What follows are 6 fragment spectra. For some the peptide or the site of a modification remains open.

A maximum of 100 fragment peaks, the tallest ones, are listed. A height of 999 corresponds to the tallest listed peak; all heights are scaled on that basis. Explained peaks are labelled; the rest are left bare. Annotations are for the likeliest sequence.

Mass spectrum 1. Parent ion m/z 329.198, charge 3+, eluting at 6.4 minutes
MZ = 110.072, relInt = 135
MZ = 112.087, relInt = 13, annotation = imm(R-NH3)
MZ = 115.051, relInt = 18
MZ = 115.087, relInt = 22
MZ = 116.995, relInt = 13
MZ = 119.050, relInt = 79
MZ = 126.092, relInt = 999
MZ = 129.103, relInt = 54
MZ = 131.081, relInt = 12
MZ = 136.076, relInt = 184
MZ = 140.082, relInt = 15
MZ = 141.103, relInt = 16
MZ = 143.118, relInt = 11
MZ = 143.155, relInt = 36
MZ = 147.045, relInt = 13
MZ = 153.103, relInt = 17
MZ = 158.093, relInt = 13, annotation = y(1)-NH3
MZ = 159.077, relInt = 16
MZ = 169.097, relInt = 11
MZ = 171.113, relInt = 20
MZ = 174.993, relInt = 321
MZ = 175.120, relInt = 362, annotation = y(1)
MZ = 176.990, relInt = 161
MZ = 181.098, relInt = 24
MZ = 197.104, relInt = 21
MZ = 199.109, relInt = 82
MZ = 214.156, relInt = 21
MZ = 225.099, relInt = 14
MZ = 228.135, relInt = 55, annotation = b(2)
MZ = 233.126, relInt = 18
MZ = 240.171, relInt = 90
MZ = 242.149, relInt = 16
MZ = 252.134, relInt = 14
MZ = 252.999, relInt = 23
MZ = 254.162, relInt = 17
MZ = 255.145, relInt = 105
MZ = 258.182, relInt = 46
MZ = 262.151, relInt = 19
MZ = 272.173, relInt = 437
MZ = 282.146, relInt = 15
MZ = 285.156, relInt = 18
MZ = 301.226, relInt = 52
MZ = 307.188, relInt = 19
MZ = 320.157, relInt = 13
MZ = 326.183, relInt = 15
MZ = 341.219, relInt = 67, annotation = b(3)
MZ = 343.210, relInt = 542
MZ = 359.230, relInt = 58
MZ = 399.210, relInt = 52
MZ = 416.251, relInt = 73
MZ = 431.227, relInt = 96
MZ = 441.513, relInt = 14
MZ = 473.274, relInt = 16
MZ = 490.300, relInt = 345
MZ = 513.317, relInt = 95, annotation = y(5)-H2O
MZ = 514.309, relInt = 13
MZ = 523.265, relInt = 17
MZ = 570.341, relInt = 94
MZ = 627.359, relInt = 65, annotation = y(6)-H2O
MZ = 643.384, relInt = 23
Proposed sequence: NLLNSVIGR (prob. 70%)

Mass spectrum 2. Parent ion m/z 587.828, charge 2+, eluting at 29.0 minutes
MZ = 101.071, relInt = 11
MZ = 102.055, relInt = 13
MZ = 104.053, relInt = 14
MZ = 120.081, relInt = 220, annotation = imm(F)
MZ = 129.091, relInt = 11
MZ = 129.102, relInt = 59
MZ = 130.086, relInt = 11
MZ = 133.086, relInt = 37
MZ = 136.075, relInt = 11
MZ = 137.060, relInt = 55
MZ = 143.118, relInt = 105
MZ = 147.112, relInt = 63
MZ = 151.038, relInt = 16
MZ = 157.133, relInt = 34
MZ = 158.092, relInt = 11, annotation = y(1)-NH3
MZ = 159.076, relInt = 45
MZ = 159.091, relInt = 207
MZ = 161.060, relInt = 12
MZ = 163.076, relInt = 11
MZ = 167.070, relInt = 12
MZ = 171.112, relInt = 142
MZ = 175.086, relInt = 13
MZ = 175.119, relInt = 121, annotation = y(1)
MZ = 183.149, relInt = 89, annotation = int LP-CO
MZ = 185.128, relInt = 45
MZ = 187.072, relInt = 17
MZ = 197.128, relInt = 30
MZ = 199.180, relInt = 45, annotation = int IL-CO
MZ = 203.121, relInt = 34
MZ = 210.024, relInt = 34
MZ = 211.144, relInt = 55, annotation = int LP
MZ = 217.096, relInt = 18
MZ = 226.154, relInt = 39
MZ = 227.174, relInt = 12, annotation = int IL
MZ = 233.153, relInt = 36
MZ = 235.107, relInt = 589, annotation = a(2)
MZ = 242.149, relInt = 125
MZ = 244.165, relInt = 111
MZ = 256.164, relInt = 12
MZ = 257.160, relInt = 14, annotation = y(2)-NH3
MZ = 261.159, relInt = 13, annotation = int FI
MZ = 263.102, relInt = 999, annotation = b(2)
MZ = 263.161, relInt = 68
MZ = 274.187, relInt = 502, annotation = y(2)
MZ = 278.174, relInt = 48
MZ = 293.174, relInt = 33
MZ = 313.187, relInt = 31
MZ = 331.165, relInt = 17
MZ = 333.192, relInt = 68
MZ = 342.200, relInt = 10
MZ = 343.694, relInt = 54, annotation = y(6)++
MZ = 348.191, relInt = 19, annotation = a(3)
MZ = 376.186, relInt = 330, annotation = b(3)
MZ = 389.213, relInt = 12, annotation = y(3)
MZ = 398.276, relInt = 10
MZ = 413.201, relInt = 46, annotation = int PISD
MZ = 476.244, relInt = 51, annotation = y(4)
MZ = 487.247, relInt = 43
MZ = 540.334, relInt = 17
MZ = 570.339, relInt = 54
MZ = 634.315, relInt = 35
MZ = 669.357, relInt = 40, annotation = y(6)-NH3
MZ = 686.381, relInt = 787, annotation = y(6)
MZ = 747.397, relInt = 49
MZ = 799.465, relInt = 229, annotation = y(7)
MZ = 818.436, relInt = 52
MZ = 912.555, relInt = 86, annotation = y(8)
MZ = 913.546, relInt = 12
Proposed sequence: DFILPISDVR (prob. 99%)
Modified residues: none
Calculated monoisotopic mass: 1173.6394 Da
Bond coverage: 7 of 9
Organism: Homo sapiens

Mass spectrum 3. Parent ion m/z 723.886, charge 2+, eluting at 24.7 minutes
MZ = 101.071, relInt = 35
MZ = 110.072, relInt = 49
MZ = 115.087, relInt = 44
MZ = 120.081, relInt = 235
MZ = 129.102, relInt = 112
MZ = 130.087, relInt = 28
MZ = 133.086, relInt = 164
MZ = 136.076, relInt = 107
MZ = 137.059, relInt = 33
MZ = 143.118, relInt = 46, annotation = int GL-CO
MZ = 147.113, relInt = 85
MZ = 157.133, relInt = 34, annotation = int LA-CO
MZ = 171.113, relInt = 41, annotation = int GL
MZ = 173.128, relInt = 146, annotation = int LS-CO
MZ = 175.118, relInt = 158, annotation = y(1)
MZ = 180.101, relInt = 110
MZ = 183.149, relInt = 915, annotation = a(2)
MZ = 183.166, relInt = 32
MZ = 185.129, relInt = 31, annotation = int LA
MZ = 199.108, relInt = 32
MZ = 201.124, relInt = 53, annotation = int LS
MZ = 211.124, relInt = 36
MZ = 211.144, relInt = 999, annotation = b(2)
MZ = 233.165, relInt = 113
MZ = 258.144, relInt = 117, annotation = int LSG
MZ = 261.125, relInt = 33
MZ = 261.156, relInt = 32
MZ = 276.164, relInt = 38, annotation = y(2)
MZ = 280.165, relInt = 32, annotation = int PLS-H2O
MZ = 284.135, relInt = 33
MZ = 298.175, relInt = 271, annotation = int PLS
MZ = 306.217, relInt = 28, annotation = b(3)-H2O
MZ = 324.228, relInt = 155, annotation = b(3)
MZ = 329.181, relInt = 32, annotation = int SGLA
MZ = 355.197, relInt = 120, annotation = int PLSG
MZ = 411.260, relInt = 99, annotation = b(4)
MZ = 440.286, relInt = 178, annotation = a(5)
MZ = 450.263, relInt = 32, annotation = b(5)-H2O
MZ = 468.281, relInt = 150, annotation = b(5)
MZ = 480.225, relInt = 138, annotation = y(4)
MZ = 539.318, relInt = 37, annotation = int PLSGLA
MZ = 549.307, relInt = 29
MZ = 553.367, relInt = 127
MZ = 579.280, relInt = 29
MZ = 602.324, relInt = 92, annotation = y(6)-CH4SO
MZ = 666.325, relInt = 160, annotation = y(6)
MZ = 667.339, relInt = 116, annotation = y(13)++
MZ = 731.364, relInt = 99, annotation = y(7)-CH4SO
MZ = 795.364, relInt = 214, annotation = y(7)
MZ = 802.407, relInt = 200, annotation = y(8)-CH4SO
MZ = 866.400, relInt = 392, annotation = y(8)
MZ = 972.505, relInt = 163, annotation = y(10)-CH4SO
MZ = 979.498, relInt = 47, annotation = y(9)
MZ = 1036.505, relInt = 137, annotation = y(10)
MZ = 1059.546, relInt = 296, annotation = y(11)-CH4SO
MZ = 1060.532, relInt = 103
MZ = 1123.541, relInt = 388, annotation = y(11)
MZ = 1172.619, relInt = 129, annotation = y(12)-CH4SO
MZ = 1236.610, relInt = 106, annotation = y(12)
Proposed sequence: LPLSGLAESVGM[Oxidation]TR (prob. 99%)
Modified residues: oxidation on M12
Calculated monoisotopic mass: 1445.7548 Da
Bond coverage: 11 of 13
Organism: Homo sapiens

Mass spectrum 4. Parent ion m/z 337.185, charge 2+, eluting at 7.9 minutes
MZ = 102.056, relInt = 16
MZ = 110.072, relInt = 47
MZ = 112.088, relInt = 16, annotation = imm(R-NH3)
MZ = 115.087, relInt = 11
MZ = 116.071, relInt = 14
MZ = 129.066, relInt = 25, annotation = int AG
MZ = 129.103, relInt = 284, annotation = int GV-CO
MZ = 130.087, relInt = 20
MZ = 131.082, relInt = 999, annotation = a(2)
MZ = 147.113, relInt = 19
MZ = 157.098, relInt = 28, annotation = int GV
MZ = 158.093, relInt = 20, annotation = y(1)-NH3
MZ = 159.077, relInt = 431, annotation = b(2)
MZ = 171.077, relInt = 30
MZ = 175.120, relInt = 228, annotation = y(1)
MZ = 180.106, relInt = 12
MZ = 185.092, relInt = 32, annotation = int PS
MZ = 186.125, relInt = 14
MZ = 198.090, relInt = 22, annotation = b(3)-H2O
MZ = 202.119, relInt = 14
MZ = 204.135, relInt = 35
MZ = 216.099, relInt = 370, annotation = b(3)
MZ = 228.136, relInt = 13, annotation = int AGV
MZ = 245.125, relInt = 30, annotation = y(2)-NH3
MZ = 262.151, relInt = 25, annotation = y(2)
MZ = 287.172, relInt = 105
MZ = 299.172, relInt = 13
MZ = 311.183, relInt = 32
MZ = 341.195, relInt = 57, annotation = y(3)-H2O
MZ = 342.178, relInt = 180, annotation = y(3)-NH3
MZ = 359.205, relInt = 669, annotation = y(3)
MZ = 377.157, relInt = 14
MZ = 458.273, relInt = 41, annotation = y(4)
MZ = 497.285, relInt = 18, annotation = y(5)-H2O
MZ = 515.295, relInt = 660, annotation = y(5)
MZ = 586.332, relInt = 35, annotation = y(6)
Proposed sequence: SAGVPSR (prob. 99%)
Modified residues: none
Calculated monoisotopic mass: 672.3555 Da
Bond coverage: 6 of 6
Organism: Homo sapiens

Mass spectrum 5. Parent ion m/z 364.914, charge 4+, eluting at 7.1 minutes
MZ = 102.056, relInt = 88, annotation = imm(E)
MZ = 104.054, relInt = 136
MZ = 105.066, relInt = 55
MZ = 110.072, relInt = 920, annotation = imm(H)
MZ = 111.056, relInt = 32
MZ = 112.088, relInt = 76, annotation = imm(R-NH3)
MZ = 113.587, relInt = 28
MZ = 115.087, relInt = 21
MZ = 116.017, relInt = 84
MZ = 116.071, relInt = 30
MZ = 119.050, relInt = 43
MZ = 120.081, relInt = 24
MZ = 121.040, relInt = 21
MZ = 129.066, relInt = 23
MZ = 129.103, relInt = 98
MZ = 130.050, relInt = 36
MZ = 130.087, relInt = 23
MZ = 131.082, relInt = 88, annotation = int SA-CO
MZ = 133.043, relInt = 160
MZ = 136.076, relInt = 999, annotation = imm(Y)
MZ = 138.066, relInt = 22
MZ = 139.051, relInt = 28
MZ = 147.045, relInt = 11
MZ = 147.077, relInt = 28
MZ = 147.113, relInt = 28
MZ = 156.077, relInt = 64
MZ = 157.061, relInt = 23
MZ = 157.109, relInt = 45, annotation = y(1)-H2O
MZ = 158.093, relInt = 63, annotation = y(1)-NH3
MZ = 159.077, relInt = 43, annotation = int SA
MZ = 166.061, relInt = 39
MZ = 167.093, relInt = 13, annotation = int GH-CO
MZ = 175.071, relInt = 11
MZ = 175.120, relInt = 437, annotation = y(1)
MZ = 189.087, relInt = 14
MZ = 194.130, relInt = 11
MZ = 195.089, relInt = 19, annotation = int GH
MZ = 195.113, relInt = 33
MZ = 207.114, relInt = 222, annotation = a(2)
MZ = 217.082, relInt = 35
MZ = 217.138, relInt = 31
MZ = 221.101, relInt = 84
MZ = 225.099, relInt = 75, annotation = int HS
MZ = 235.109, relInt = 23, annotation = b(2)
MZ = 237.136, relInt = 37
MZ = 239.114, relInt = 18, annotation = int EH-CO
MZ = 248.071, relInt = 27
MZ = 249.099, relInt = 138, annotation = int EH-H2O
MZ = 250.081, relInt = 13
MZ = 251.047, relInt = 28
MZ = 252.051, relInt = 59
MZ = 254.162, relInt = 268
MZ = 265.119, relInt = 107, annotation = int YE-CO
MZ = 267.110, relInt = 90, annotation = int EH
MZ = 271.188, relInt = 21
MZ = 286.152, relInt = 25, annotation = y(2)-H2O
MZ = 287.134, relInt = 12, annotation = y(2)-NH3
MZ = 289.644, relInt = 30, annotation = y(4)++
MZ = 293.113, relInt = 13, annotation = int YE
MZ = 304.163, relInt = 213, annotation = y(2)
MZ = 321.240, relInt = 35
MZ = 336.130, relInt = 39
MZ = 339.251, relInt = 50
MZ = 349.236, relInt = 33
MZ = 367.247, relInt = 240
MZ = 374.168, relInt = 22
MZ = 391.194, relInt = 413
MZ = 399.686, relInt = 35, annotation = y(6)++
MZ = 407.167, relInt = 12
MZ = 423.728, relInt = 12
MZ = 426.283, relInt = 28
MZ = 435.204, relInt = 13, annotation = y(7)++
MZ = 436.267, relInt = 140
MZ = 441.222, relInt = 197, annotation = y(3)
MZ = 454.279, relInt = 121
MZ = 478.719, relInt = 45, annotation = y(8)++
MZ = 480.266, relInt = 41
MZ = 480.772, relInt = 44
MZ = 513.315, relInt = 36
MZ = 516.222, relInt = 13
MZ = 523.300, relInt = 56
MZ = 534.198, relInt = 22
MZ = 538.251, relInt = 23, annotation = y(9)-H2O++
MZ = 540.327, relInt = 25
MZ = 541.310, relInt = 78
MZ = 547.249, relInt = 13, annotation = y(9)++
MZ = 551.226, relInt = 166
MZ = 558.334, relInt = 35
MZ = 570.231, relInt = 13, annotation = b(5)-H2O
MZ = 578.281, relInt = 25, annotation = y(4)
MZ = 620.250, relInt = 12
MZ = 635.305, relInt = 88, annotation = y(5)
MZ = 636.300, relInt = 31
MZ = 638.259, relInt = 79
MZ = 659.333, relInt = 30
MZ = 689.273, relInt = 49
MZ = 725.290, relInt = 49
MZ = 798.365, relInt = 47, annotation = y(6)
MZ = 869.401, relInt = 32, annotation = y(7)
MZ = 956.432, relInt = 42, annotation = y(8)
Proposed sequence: AYEHSAYGHHER (prob. 99%)
Modified residues: none
Calculated monoisotopic mass: 1455.6280 Da
Bond coverage: 10 of 11
Organism: Homo sapiens

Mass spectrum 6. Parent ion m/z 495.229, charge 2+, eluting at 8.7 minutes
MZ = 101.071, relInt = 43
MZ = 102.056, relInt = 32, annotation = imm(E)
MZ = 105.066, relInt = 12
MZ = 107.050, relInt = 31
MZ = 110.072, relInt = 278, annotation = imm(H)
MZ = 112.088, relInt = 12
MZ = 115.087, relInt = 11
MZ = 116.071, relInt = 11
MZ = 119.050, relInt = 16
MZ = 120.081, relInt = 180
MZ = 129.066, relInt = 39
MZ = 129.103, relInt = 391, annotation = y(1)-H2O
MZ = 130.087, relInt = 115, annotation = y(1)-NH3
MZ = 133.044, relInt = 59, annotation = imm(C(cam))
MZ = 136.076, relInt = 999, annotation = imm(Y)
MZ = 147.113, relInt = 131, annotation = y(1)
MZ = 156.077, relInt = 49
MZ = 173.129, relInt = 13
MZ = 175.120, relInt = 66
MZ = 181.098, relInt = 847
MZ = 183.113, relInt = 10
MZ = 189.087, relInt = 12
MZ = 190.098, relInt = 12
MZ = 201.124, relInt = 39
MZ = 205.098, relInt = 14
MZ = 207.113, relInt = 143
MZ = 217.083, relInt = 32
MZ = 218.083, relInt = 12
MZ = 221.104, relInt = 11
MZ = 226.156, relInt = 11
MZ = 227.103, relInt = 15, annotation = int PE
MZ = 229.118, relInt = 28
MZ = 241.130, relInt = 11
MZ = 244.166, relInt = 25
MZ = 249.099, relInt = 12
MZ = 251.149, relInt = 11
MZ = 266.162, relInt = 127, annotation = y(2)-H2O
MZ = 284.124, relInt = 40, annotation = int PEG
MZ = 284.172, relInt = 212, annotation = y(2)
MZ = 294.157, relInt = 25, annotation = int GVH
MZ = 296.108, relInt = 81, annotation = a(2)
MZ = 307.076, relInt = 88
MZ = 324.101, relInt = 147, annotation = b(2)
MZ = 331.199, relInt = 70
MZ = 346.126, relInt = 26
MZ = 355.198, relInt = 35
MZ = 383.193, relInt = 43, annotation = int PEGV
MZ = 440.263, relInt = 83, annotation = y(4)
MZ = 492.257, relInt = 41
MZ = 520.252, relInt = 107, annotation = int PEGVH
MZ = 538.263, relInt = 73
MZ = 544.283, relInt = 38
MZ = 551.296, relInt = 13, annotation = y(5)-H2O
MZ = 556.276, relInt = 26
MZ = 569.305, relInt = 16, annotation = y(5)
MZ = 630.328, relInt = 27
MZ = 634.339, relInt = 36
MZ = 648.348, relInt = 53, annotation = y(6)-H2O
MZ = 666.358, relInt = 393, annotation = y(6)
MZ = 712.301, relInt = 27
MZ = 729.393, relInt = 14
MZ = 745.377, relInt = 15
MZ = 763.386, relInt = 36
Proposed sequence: YC[Carbamidomethyl]PEGVHK (prob. 99%)
Modified residues: carbamidomethylation on C2
Calculated monoisotopic mass: 988.4437 Da
Bond coverage: 5 of 7
Organism: Homo sapiens

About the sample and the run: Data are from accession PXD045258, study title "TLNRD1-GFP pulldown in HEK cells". The specimen is from Homo sapiens. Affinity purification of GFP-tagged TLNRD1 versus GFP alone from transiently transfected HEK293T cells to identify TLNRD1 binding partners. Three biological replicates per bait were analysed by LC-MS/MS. Sample conditions: strain: HEK293T; material: cell lysate; genotype: transient expression of GFP-TLNRD1; treatment: GFP-TLNRD1 bait; medium: DMEM with 10% fetal bovine serum; extract: GFP-Trap pulldown. Digestion was done with trypsin. Instrument: Orbitrap Fusion Lumos (fragmentation by HCD).